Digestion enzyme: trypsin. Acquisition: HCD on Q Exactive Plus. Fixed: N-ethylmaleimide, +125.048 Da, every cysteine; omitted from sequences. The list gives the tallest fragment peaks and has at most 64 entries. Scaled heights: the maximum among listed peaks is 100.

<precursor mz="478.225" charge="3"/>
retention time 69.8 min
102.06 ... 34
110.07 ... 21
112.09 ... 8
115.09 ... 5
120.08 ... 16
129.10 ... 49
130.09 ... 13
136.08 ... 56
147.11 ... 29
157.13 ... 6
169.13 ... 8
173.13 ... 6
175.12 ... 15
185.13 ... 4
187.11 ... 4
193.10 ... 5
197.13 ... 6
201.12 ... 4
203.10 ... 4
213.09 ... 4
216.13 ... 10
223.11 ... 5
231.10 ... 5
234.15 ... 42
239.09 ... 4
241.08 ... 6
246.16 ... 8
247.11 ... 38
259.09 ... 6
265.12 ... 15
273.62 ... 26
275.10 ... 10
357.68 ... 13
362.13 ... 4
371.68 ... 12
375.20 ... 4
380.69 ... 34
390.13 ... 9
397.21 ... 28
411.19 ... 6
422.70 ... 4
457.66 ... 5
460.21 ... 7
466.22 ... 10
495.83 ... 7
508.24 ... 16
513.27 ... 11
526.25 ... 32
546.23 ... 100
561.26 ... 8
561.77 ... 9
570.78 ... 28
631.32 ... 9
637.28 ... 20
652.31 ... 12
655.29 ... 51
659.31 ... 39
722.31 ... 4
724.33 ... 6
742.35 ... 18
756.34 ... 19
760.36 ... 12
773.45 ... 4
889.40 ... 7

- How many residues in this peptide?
  Residues: 11.

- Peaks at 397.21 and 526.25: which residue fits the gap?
  Subtraction gives 129.04, which matches the residue mass of glutamate (E) (129.04).

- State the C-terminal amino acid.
  Lysine, i.e. K.

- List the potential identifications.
  #1 EYDRLTEEYSK (prob. 0.99)

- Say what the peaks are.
  147.11 [y1], 234.15 [y2], 397.21 [y3], 526.25 [y4], 655.29 [y5], 756.34 [y6], 513.27 [y8^2], 570.78 [y9^2], 652.31 [y10^2], 129.10 [y1-H2O], 130.09 [y1-NH3], 216.13 [y2-H2O], 508.24 [y4-H2O], 637.28 [y5-H2O], 561.77 [y9-H2O^2], 275.10 [b2-H2O], 390.13 [b3-H2O], 546.23 [b4-H2O], 273.62 [b4-H2O^2], 659.31 [b5-H2O], 760.36 [b6-H2O], 380.69 [b6-H2O^2], 889.40 [b7-H2O], 102.06 [a1], 265.12 [a2], 203.10 [int TE-CO], 213.09 [int TE-H2O], 231.10 [int TE], 241.08 [int EE-H2O], 259.09 [int EE], 112.09 [imm(R-NH3)], 136.08 [imm(Y)]

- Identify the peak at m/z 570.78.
  m/z 570.78 is assigned as y9^2, that is, the last 9 residues (DRLTEEYSK), charge 2+.